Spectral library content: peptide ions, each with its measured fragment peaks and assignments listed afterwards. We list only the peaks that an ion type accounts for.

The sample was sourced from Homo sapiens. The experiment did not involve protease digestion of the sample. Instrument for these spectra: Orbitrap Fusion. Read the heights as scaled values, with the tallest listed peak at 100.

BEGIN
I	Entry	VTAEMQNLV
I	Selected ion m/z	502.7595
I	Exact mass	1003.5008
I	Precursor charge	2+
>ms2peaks
{101.07, 24.7} imm(Q),
{104.05, 25.9} imm(M),
{118.09, 70.3} y1,
{173.13, 75.5} a2,
{183.11, 56.6} b2-H2O,
{201.12, 56.9} b2,
{231.17, 26.1} y2,
{254.15, 60.8} b3-H2O,
{302.14, 54.5} internal TAE,
{332.13, 18.8} internal AEM,
{371.14, 20.0} internal EMQ-H2O,
{373.21, 21.2} a4,
{374.15, 49.1} internal MQN,
{383.19, 21.0} b4-H2O,
{389.15, 15.4} internal EMQ,
{401.20, 100.0} b4,
{433.18, 36.9} internal TAEM,
{455.26, 16.8} y4-H2O,
{456.24, 34.6} y4-NH3,
{514.23, 34.5} b5-H2O,
{532.24, 48.9} b5,
{642.29, 26.4} b6-H2O,
{660.30, 34.4} b6,
{757.32, 35.6} b7-NH3,
{774.35, 52.5} b7
END
Confidence: 99%

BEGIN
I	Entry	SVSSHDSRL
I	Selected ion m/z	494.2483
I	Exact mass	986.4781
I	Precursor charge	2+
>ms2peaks
{110.07, 6.4} imm(H),
{114.09, 3.7} y1-H2O,
{159.11, 62.7} a2,
{187.11, 13.6} b2,
{225.10, 2.9} internal SH,
{253.09, 3.3} internal HD,
{256.13, 2.3} b3-H2O,
{274.14, 1.8} b3,
{294.12, 1.8} internal SSH-H2O,
{312.13, 2.6} internal SSH,
{340.13, 1.6} internal SHD,
{348.68, 1.3} y6-H2O(2+),
{375.24, 34.1} y3,
{427.16, 5.2} internal SSHD,
{490.26, 21.0} y4,
{610.30, 2.6} y5-NH3,
{613.26, 1.7} b6,
{627.32, 41.5} y5,
{696.34, 1.2} y6-H2O,
{697.33, 1.1} y6-NH3,
{714.36, 28.2} y6,
{783.38, 9.0} y7-H2O,
{784.36, 5.5} y7-NH3,
{801.39, 100.0} y7,
{856.39, 1.2} b8,
{900.46, 4.4} y8,
{987.49, 7.6} precursor
END
Confidence: 99%

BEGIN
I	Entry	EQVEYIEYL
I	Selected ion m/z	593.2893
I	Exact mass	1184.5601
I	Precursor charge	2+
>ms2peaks
{102.06, 6.9} a1,
{132.10, 17.7} y1,
{136.08, 100.0} imm(Y),
{200.14, 1.6} internal QV-CO,
{215.14, 2.3} internal IE-CO,
{228.13, 1.8} internal QV,
{229.12, 11.3} internal VE,
{240.10, 16.2} b2-H2O,
{241.08, 3.6} b2-NH3,
{243.13, 5.8} internal IE,
{258.11, 15.6} b2,
{265.12, 12.3} internal EY-CO,
{275.10, 2.8} internal EY-H2O,
{277.16, 3.6} y2-H2O,
{293.11, 10.6} internal EY,
{295.17, 26.4} y2,
{339.17, 22.1} b3-H2O,
{340.15, 3.2} b3-NH3,
{357.18, 8.0} b3,
{392.18, 10.2} internal VEY,
{406.20, 6.7} y3-H2O,
{468.21, 19.4} b4-H2O,
{486.22, 10.9} b4,
{505.27, 1.5} internal VEYI,
{520.24, 1.5} internal QVEY,
{535.24, 2.3} internal EYIE,
{621.29, 4.6} a5,
{631.27, 7.5} b5-H2O,
{649.28, 14.0} b5,
{744.36, 3.0} b6-H2O,
{762.37, 3.1} b6,
{891.41, 1.8} b7
END
Confidence: 99%